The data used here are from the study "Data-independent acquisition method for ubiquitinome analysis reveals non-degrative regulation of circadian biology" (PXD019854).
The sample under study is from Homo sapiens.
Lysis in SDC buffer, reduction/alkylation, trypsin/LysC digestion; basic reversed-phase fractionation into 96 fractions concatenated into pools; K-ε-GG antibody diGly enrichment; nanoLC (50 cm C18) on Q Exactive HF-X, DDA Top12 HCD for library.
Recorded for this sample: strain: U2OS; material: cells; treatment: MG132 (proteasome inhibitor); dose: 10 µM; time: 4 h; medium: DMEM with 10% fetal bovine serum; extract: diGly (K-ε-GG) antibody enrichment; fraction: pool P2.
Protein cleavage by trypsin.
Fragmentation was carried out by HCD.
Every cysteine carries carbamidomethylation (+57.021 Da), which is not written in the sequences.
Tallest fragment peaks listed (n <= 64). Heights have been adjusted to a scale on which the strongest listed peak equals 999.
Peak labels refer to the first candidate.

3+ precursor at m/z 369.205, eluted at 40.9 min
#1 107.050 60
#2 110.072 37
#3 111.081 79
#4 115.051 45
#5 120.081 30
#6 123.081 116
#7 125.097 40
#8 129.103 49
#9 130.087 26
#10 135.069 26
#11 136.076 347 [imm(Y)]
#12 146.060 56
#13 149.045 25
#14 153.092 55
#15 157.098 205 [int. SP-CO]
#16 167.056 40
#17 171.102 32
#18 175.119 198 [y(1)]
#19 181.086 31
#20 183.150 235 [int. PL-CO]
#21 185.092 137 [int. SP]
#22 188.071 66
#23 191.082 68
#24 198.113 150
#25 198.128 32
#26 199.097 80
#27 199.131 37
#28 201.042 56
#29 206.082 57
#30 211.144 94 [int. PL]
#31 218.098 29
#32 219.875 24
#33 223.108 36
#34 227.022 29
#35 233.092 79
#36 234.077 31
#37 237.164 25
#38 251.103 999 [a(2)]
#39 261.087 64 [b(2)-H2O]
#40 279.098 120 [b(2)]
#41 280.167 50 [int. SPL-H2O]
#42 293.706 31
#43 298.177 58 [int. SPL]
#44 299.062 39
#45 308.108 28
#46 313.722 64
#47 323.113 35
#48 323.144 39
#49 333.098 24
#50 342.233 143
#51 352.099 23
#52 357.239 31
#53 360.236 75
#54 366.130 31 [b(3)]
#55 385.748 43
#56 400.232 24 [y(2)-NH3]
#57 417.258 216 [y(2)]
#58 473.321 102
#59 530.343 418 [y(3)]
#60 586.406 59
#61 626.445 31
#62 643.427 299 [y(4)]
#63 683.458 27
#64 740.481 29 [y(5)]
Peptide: DYSPLLK(+114.04)R (almost certain)
Formula: C49H80N14O15
Calculated monoisotopic mass: 1104.5928 Da
Intensity explained: 60%
Bonds covered: 6 of 7
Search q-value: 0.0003
Protein: RUN domain-containing protein 1 (RUNDC1, Q96C34)
Organism: Homo sapiens
Measured neutral mass: 1104.593 Da
Residues whose order the peaks leave open: D1-Y2